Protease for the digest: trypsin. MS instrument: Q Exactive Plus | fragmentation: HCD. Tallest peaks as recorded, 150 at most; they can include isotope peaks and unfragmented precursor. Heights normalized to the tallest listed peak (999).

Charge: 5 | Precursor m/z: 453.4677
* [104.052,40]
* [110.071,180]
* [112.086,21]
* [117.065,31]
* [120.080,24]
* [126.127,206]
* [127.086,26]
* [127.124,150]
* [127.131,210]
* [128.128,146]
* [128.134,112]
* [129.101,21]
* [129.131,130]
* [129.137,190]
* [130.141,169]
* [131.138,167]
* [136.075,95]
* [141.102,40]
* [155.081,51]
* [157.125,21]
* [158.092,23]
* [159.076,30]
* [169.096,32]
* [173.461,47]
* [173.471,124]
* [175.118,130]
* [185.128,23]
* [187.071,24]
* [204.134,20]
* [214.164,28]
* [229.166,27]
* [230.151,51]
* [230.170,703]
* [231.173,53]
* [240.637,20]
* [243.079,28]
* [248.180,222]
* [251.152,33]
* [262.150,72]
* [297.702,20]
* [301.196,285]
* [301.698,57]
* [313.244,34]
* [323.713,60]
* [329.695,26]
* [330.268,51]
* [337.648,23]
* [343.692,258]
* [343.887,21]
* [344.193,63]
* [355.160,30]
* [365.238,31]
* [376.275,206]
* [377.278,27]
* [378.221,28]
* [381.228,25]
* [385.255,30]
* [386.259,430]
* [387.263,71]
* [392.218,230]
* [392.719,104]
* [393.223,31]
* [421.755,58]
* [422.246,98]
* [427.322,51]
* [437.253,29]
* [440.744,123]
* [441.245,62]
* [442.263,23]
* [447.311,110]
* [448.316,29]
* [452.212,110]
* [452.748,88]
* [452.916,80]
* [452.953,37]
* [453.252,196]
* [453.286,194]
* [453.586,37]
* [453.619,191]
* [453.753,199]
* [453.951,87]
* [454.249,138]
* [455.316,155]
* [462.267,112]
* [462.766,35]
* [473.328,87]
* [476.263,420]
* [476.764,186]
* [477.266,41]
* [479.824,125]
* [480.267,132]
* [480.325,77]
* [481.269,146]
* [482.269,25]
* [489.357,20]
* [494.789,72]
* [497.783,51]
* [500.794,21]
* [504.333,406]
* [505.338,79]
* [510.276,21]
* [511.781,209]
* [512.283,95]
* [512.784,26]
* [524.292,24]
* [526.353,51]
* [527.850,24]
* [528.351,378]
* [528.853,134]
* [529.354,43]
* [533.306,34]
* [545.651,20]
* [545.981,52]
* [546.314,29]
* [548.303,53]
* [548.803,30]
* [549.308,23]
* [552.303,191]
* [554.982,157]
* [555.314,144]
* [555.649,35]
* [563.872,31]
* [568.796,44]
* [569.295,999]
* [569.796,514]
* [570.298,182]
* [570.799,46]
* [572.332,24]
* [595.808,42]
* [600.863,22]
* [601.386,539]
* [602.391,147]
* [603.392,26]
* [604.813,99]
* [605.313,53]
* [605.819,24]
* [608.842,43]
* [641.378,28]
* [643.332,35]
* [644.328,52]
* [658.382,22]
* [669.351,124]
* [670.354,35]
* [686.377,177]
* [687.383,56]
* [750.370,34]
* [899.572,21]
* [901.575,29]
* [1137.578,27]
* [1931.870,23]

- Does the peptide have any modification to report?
  Yes. On the peptide: a TMT 6/10/11-plex tag on the N-terminus, a TMT 6/10/11-plex tag on K12 and a TMT 6/10/11-plex tag on K16.

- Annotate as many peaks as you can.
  [(112.086, "imm. R-NH3"), (126.127, "reporter ion"), (127.086, "internal PG-CO"), (127.124, "reporter ion"), (127.131, "reporter ion"), (128.128, "reporter ion"), (128.134, "reporter ion"), (129.131, "reporter ion"), (129.137, "reporter ion"), (130.141, "reporter ion"), (131.138, "reporter ion"), (141.102, "internal PA-CO"), (155.081, "internal PG"), (159.076, "internal DA-CO"), (169.096, "internal PA"), (187.071, "internal DA"), (230.170, "tag ion"), (231.173, "tag ion 13C"), (251.152, "b2^2+"), (301.196, "y4^2+"), (301.698, "y4^2+ 13C"), (343.692, "b4^2+"), (344.193, "b4^2+ 13C"), (355.160, "internal PAAD"), (376.275, "y1"), (377.278, "y1 13C"), (392.218, "b5^2+"), (392.719, "b5^2+ 13C"), (393.223, "b5^2+ 13C2"), (427.322, "internal PK[TMT6plex]-CO"), (440.744, "b6^2+"), (441.245, "b6^2+ 13C"), (447.311, "y2"), (448.316, "y2 13C"), (452.212, "internal PPAAD"), (455.316, "internal PK[TMT6plex]"), (476.263, "b7^2+"), (476.764, "b7^2+ 13C"), (477.266, "b7^2+ 13C2"), (479.824, "y5^2+"), (480.325, "y5^2+ 13C"), (504.333, "y3"), (505.338, "y3 13C"), (511.781, "b8^2+"), (512.283, "b8^2+ 13C"), (512.784, "b8^2+ 13C2"), (526.353, "internal APK[TMT6plex]"), (528.351, "y6^2+"), (528.853, "y6^2+ 13C"), (529.354, "y6^2+ 13C2"), (554.982, "b12^3+"), (555.314, "b12^3+ 13C"), (555.649, "b12^3+ 13C2"), (563.872, "y7^2+"), (569.295, "b9^2+"), (569.796, "b9^2+ 13C"), (570.298, "b9^2+ 13C2"), (570.799, "b9^2+ 13C3"), (572.332, "b3"), (595.808, "b10-H2O^2+"), (601.386, "y4"), (602.391, "y4 13C"), (603.392, "y4 13C2"), (604.813, "b10^2+"), (605.313, "b10^2+ 13C"), (605.819, "b10^2+ 13C2"), (641.378, "internal DAPK[TMT6plex]"), (644.328, "b11-H2O^2+"), (658.382, "a4"), (669.351, "b4-NH3"), (670.354, "b4-NH3 13C"), (686.377, "b4"), (687.383, "b4 13C"), (1137.578, "b9")]

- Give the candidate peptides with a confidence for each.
  [TMT6plex]-RDANPPAADAPK[TMT6plex]PGAK[TMT6plex] (99%)

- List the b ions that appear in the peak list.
  b2, b3, b4, b5, b6, b7, b8, b9, b10 and b12.